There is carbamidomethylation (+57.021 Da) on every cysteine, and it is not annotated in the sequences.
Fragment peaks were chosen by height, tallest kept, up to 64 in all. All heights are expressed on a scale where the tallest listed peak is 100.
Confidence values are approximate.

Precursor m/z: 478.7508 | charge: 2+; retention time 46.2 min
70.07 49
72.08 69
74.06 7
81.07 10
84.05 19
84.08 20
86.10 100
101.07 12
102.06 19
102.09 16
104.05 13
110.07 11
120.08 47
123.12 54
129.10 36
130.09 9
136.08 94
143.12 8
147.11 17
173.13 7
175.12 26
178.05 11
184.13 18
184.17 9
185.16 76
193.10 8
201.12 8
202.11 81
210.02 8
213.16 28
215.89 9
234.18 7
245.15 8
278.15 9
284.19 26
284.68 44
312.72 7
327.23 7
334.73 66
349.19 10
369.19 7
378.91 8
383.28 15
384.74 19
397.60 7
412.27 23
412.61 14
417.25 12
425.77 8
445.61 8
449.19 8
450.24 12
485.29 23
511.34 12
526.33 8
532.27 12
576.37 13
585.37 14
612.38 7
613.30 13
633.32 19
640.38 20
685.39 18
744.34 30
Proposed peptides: {"VLMYTAMK": 0.99}
Backbone bonds with an ion: 6 of 7
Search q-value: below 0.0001
From protein: Flavine reductase (Esi_0035_0117, D7FYW5)
Residues: 178-185
Species: Ectocarpus siliculosus
Neutral mass: 955.487 Da
Order taken from the database: V1-L2
Explained peaks: 72.08: imm V; 74.06: imm T; 84.08: imm K-NH3; 86.10: imm L/I; 104.05: imm M; 129.10: y(1)-H2O; 130.09: y(1)-NH3; 136.08: imm Y; 147.11: y(1); 185.16: a(2); 213.16: b(2); 278.15: y(2); 349.19: y(3); 450.24: y(4); 613.30: y(5); 744.34: y(6)
Looks chimeric with: RLLQEYTDIER (3+), giving 175.12: y(1); 383.28: b(3); 511.34: b(4); 532.27: y(4); 633.32: y(5); 640.38: b(5)

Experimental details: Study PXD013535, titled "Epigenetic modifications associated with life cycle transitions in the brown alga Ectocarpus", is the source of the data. Material from Ectocarpus siliculosus was analysed. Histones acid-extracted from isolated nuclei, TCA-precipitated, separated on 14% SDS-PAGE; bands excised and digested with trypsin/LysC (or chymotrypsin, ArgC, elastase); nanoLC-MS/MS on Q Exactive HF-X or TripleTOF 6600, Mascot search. Proteins were digested with trypsin. Setup: Q Exactive HF-X, HCD.